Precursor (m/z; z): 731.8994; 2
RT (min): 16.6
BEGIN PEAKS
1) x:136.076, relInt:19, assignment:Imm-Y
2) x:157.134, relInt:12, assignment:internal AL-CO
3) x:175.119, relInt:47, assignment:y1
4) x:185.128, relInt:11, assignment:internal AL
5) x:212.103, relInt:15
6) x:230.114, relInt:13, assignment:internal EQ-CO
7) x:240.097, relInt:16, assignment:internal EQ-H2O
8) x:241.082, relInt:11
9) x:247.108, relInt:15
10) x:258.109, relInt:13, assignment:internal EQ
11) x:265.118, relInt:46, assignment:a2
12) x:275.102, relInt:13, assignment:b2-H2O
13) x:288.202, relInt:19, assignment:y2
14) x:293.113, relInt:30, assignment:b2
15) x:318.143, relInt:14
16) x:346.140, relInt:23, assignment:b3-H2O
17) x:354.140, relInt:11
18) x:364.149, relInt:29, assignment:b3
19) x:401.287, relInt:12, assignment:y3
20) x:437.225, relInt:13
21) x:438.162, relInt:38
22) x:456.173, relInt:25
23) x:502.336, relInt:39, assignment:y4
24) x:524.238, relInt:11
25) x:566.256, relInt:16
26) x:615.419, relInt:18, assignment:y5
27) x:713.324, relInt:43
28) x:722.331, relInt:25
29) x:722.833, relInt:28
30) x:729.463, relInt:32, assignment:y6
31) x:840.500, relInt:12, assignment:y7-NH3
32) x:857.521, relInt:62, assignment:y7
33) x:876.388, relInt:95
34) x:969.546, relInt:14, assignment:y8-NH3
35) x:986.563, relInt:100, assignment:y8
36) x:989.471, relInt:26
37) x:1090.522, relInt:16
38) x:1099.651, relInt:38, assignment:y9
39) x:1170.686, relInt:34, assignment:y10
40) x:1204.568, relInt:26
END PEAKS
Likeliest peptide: EYALEQNITIIR (99%)
PTMs: none
Matched intensity: 61%
Residues the ladder does not order: E1-Y2

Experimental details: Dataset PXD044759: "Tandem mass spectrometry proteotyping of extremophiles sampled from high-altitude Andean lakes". Environmental isolates cultivated from high-altitude Andean lakes were identified by tandem mass spectrometry proteotyping and compared with 16S rRNA gene sequencing. This dataset holds the shotgun proteome of isolate SS13, a potential new genus related to Chromatiaceae/Alteromonadaceae, searched against a Rheinheimera pan-proteome and its own genome-derived database. Cells grown in liquid culture; proteins loaded on SP3 beads, reduced, alkylated and trypsin-digested; peptides analysed by shotgun LC-MS/MS on a Q Exactive HF. Enzymatic digestion was performed using trypsin. Acquisition instrument: Q Exactive HF.